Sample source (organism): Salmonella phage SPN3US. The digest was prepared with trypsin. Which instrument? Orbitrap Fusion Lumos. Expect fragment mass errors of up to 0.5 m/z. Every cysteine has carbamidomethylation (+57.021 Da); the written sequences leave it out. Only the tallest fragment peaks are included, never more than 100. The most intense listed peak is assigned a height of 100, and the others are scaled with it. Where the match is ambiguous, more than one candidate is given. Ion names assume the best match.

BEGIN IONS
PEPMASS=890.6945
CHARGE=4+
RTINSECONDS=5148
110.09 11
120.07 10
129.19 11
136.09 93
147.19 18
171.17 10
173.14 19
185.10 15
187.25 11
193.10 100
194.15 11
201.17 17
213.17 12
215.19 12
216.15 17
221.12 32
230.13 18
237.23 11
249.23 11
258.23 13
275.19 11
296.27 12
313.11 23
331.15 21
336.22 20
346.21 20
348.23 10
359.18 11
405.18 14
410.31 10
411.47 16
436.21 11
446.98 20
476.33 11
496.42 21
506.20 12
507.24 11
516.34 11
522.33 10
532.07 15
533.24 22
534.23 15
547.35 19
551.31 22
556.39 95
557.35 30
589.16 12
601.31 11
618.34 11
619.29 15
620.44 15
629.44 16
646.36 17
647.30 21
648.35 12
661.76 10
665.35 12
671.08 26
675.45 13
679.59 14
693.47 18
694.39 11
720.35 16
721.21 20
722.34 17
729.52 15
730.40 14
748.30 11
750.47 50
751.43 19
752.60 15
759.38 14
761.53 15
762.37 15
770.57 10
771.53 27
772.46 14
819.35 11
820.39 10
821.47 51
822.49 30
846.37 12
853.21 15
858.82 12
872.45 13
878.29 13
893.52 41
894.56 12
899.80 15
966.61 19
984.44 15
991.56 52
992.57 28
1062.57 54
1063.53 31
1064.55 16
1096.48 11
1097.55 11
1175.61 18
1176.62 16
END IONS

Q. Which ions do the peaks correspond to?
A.
y1 147.19
y2 275.19
y3 346.21
y5 556.39
y6 693.47
y7 750.47
y8 821.47
y10 991.56
y11 1062.57
b2 221.12
b3 336.22
b5 551.31
y6-H2O 675.45
b5-H2O 533.24
b6-H2O 646.36
b6-NH3 647.30
b7-NH3 748.30
a2 193.10
immonium H 110.09
immonium F 120.07
immonium Y 136.09
y5 M+1 557.35
y7 M+1 751.43
y8 M+1 822.49
y10 M+1 992.57
y11 M+1 1063.53

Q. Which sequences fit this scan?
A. {"GYDNTLTVYTTRPDTFM(+15.99)GATYLAVAAGHPLAQK": 0.99}

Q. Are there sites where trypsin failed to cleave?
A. Count: 0.

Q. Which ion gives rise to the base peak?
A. m/z: 193.10 | Ion: a2 | Description: the first 2 residues (GY), charge 1+, minus CO

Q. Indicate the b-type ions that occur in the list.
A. b2, b3 and b5.